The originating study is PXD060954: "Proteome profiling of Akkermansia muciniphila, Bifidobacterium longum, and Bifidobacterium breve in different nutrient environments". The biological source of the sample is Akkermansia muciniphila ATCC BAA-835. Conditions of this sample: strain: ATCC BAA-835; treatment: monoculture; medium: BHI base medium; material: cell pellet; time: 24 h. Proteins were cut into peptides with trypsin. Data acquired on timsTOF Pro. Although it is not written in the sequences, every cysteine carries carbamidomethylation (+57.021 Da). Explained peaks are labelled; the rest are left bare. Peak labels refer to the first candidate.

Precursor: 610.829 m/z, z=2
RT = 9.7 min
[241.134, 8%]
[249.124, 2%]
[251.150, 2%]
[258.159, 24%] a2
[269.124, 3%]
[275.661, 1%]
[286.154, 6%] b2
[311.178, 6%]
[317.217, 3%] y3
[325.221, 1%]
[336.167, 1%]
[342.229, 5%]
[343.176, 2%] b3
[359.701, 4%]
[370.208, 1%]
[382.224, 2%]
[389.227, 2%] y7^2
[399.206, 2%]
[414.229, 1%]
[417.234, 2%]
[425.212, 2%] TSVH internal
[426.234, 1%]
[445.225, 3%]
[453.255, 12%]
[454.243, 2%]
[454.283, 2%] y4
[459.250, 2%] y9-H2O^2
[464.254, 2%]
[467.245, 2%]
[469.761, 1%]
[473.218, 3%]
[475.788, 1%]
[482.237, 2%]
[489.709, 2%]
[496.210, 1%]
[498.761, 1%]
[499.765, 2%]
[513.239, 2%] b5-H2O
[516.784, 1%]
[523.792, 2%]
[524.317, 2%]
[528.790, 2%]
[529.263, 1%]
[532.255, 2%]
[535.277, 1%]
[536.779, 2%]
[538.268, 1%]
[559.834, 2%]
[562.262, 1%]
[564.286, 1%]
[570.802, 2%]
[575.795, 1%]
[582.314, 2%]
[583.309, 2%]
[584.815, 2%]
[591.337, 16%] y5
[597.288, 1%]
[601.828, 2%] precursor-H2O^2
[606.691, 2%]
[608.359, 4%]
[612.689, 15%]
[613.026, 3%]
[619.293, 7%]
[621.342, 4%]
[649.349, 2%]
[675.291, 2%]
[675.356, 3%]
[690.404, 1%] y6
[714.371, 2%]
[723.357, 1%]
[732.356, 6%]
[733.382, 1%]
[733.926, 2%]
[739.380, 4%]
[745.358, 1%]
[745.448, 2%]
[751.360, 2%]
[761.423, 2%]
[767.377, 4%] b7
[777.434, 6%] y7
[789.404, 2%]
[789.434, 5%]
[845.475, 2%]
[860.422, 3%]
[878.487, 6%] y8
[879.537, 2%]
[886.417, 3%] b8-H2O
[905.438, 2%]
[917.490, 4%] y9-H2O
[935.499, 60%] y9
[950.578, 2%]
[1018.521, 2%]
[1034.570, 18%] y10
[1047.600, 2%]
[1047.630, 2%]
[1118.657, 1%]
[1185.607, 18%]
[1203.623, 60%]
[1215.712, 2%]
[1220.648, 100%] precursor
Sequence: WVGTSVHHLGK [near certain]
Chemical formula: C56H85N17O14
Theoretical neutral mass: 1219.6462 Da
Matched intensity: 49%
Protein: Uncharacterized protein (Amuc_0326, B2UMW0)